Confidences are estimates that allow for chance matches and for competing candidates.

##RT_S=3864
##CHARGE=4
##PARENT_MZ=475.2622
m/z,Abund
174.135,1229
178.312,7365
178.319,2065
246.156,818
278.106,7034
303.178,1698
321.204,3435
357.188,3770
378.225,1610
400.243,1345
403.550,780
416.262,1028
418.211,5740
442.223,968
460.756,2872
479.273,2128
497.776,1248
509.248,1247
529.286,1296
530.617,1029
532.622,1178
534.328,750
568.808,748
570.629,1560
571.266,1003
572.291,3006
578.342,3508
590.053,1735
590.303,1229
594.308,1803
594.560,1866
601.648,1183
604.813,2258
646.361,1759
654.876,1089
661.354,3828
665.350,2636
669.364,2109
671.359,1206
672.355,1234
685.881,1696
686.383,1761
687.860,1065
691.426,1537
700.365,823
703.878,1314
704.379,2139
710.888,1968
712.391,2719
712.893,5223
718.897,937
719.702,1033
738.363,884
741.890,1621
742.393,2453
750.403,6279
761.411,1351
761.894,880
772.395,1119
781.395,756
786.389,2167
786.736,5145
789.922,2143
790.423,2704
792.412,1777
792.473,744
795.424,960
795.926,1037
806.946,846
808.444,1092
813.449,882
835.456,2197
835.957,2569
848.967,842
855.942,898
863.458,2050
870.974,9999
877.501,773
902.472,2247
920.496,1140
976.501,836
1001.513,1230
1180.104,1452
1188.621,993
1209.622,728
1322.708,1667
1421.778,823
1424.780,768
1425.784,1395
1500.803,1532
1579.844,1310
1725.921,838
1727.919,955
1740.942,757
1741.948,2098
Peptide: RFGTVLTEHVAAAELGAR - 99%
Share of listed intensity explained: 43%
Cleavages seen: 15 of 17
Organism: Homo sapiens
Neutral mass: 1897.020 Da
Stretches of unproven order: H9-V10
Matched peaks: c1 (174.135), y2 (246.156), y3 (303.178), c2 (321.204), c3 (378.225), z4 (400.243), y4 (416.262), c4 (479.273), y10^2+ (497.776), z5 (529.286), b15^3+ (532.622), c5 (578.342), z12^2+ (604.813), z13^2+ (661.354), y13^2+ (669.364), z7 (671.359), c13^2+ (685.881), c13^2+ isotope (686.383), c6 (691.426), z14^2+ (710.888), y14^2+ (718.897), b14^2+ (741.890), z8 (742.393), c14^2+ (750.403), z15^2+ (761.411), z16^2+ (789.922), z16^2+ isotope (790.423), c7 (792.473), c15^2+ (806.946), c16^2+ (835.456), c16^2+ isotope (835.957), z17^2+ (863.458), c17^2+ (870.974), z12+H (1209.622), z13+H (1322.708), z14+H (1421.778), z16+H (1579.844), z17 (1725.921), c17 (1740.942)

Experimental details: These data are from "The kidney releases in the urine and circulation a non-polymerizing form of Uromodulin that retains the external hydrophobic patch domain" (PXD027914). Organism(s): Homo sapiens. The sample: method: Orbitrap Fusion Lumos, trypsin digest, EThcD. Enzyme used for proteolysis: trypsin. Precursors were fragmented using EThcD.